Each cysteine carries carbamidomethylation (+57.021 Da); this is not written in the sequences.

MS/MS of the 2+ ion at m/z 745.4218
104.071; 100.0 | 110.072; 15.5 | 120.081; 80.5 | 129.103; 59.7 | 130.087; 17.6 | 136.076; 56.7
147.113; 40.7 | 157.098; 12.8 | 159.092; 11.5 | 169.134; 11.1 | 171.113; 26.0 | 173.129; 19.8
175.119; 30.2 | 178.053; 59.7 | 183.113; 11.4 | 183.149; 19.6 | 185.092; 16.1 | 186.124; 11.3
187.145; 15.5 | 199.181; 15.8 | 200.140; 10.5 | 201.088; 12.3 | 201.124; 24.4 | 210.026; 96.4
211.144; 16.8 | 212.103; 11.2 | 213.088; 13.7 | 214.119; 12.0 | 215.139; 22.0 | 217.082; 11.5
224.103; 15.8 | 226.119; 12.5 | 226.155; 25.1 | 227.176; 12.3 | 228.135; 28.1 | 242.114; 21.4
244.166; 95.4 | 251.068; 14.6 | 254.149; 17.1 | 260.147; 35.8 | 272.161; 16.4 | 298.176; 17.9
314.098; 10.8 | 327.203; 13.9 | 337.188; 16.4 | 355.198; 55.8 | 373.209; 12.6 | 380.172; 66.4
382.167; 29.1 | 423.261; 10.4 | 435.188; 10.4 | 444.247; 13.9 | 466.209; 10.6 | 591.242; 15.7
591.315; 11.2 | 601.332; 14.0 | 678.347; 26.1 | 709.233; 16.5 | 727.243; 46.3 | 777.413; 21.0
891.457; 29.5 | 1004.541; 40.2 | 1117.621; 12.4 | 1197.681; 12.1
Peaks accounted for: 120.081 (imm. F), 129.103 (y1-H2O), 130.087 (y1-NH3), 147.113 (y1), 171.113 (b2), 226.155 (y2-H2O), 244.166 (y2), 254.149 (b3-H2O), 272.161 (b3), 327.203 (int(LNV)), 355.198 (b4-H2O), 373.209 (b4), 435.188 (int(SFAE)), 444.247 (y4), 591.315 (y5), 601.332 (y11-NH3 2+), 678.347 (y6), 777.413 (y7), 891.457 (y8), 1004.541 (y9), 1117.621 (b11)
Potential peptides:
* LGTTLLNVSFAEPK: 99%
PTMs: none; Elemental formula: C68H112N16O21; Calculated monoisotopic mass: 1488.8188 Da; Precursor mass error: +6.9 ppm; Intensity explained: 38%; Bond coverage: 12 of 13; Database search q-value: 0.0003; Neutral mass: 1488.829 Da; Residues whose order the peaks leave open: L1-G2

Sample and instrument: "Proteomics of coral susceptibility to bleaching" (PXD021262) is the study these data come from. Proteins were proteolysed with trypsin. The peptide ions were fragmented by HCD; the mass spectrometer was Q Exactive.